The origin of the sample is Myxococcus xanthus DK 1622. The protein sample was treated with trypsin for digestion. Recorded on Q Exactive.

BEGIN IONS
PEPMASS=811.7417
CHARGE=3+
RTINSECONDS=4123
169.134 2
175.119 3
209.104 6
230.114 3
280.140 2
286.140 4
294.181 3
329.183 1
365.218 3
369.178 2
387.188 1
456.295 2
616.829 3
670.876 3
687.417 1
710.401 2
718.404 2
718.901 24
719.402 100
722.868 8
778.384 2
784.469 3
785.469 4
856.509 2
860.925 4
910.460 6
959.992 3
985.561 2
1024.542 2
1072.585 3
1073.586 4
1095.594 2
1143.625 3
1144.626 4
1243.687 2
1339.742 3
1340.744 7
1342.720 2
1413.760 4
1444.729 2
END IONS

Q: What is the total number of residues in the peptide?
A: Residues: 23.

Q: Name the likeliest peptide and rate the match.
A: DGLTQVVFEPDHAEAHALAGSLR (confidence 0.99)

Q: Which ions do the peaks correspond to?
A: 175.119 -> y1+, 286.140 -> b3+, 369.178 -> b4-H2O+, 387.188 -> b4+, 616.829 -> y12++, 687.417 -> y7+, 722.868 -> y14++, 778.384 -> y15-H2O++, 860.925 -> y16++, 910.460 -> y17++, 959.992 -> y18++, 1095.594 -> y11+, 1444.729 -> y14+